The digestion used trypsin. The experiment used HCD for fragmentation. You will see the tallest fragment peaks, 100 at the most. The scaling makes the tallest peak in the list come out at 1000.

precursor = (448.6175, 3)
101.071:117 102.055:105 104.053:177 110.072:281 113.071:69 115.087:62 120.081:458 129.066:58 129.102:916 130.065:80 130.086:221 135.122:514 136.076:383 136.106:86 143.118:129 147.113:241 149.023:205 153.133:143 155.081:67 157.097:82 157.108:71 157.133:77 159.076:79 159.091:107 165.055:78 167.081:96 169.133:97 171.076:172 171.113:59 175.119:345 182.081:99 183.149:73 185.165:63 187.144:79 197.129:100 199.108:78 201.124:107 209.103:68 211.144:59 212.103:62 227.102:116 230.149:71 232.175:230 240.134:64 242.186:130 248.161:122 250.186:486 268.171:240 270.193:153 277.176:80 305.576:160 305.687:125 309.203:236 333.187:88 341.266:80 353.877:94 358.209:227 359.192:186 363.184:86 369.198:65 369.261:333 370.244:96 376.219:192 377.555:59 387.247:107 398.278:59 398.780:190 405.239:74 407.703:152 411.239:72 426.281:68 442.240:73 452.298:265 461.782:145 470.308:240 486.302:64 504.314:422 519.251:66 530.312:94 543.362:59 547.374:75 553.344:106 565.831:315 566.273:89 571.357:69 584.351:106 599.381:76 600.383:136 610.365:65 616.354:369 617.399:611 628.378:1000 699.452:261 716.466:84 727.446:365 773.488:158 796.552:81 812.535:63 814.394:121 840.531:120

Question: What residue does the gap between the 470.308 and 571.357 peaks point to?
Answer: The gap comes to 101.049. The residue that fits is threonine (T), residue mass 101.048.

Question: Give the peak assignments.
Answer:
b6: 628.378
y1-H2O: 129.102
y5: 617.399
y4: 504.314
b7: 727.446
b3: 369.261
b4-H2O: 452.298
a7: 699.452
y1: 147.113
b4: 470.308
y5++: 309.203
y3-H2O: 358.209
y1-NH3: 130.086
y3: 376.219
y3-NH3: 359.192
y7: 773.488
b2: 270.193
a6: 600.383
b6-H2O++: 305.687
y2: 248.161
b8: 840.531
immonium Q: 101.071
y7++: 387.247
b5-H2O: 553.344
LKQ internal: 370.244
y6: 716.466
b5-H2O++: 277.176
a3: 341.266
y5-H2O: 599.381
y2-H2O: 230.149
b5: 571.357
b6-H2O: 610.365
y4-H2O: 486.302
a8: 812.535
a5: 543.362
GVLK internal: 398.278

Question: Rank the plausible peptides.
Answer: RLVTTGVLKQTK
Estimated confidence: near certain, 99%

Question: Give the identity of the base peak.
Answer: Identity of m/z 628.378: b6 - the first 6 residues (RLVTTG), charge 1+.